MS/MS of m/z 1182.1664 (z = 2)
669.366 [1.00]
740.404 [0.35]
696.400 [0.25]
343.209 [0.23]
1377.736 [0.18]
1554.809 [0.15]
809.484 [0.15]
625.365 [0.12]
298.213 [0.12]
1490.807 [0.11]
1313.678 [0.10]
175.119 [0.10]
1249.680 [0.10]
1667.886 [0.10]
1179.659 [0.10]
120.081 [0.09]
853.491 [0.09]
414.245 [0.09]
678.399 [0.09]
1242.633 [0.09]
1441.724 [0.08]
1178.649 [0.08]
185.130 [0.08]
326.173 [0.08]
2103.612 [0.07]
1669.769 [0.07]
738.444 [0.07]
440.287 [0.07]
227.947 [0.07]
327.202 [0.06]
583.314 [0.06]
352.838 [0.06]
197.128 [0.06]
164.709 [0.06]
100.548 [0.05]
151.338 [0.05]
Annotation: 175.119 (y1 +R); 343.209 (y3 +PA); 414.245 (y4 +A); 669.366 (y7 +PAS); 740.404 (y8 +A); 853.491 (y9 +L); 1242.633 (y12 +LM(+15.99)E); 1313.678 (y13 +A); 1441.724 (y14 +Q); 1554.809 (y15 +L); 1667.886 (y16 +L); 185.130 (b2 +AL); 298.213 (b3 +L); 625.365 (b7); 696.400 (b8 +A); 809.484 (b9 +L); 1178.649 (y12-CH4SO); 1249.680 (y13-CH4SO); 1377.736 (y14-CH4SO); 678.399 (b8-H2O); 1179.659 (y12-CH4SO isotope)
Top hit: ALLAGQAALLQALM(+15.99)ELAPASAPAR - near certain
Error: +5.9 ppm; Explained intensity: 78%; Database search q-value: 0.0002; Observed mass: 2362.318 Da; Residues whose order the peaks leave open: A1-L2, A4-A7, L13-E15, P18-S20, P22-A23

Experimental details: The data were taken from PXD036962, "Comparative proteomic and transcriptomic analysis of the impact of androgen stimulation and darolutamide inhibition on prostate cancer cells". Sample species: Homo sapiens. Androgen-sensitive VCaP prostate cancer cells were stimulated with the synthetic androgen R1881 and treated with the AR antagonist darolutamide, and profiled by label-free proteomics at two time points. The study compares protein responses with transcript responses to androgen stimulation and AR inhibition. Proteolysis: trypsin. Fragmentation by HCD; spectra measured on Q Exactive Plus.